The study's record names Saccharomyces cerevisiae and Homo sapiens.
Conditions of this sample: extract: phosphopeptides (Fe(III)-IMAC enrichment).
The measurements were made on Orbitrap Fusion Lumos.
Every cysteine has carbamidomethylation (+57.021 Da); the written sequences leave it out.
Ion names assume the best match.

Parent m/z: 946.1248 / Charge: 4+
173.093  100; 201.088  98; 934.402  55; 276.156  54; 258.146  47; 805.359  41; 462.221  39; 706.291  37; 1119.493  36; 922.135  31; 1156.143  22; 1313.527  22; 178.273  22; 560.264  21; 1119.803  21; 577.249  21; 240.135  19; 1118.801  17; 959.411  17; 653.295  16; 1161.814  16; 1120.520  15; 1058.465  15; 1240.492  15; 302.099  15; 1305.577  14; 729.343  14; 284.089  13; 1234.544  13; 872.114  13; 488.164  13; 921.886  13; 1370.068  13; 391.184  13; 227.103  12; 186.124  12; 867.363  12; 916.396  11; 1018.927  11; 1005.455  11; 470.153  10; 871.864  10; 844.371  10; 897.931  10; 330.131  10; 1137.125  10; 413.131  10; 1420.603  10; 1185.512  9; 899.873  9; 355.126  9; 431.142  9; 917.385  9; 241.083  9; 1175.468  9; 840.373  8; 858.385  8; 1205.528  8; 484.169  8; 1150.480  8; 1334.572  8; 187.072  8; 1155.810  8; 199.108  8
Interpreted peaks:
173.093: a_2
186.124: int. GK
187.072: int. EG
201.088: b_2
258.146: y_2-H2O
276.156: y_2
284.089: int. EGD-H2O
302.099: int. EGD
330.131: b_3
391.184: y_3
431.142: int. EEGD
462.221: y_4
484.169: b_5-H2O
560.264: y_10²⁺
577.249: y_5
653.295: y_12²⁺
706.291: y_6
805.359: y_7
916.396: y_8-H2O
917.385: y_8-H2O isotope
934.402: y_8
1018.927: y_18²⁺
1058.465: b_10
1175.468: y_21-H3PO4²⁺
1205.528: b_11
1234.544: y_11
1305.577: y_12
1313.527: y_23-H3PO4²⁺
1334.572: b_12
1370.068: y_24-H3PO4²⁺
1420.603: y_13
Likeliest peptide: AEEGDADEKLFEES[Phospho]DDKEDEDADGKEVEDADEK [very strong, 99%]
Modifications: phosphorylation on S14; Calculated monoisotopic mass: 3780.4695 Da; Matched intensity: 62%; Cleavages seen: 17 of 32; Stretches of unproven order: A1-E2, G4-L10, E13-D15, D16-E20, G24-K25, E32-K33